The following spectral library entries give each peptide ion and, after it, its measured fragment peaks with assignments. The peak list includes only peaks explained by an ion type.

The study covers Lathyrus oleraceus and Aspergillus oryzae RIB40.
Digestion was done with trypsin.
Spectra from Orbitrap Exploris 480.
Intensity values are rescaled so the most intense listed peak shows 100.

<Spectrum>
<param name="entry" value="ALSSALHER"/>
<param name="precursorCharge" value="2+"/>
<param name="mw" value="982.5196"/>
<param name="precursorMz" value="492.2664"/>
<peaks>
<pt mz="131.082" height="10" label="internal-SA-CO"/>
<pt mz="141.067" height="11" label="internal-SA-H2O"/>
<pt mz="157.134" height="98" label="a2"/>
<pt mz="159.077" height="9" label="internal-SA"/>
<pt mz="175.119" height="26" label="y1"/>
<pt mz="185.129" height="28" label="b2"/>
<pt mz="244.167" height="9" label="a3"/>
<pt mz="272.162" height="9" label="b3"/>
<pt mz="304.162" height="8" label="y2"/>
<pt mz="359.188" height="10" label="b4"/>
<pt mz="391.202" height="8" label="y7-H2O^2+"/>
<pt mz="400.209" height="21" label="y7^2+"/>
<pt mz="441.222" height="12" label="y3"/>
<pt mz="456.748" height="9" label="y8^2+"/>
<pt mz="483.260" height="13" label="parent-H2O^2+"/>
<pt mz="554.308" height="16" label="y4"/>
<pt mz="625.346" height="14" label="y5"/>
<pt mz="712.377" height="28" label="y6"/>
<pt mz="782.394" height="10" label="y7-NH3"/>
<pt mz="799.408" height="100" label="y7"/>
</peaks>
</Spectrum>
Confidence: 99%

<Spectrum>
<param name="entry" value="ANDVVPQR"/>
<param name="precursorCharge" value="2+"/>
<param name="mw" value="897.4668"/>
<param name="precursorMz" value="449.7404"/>
<peaks>
<pt mz="175.120" height="60" label="y1"/>
<pt mz="186.088" height="57" label="b2"/>
<pt mz="284.091" height="35" label="b3-NH3"/>
<pt mz="301.115" height="41" label="b3"/>
<pt mz="400.233" height="100" label="y3"/>
<pt mz="499.300" height="73" label="y4"/>
<pt mz="713.404" height="80" label="y6"/>
</peaks>
</Spectrum>
Confidence: 99%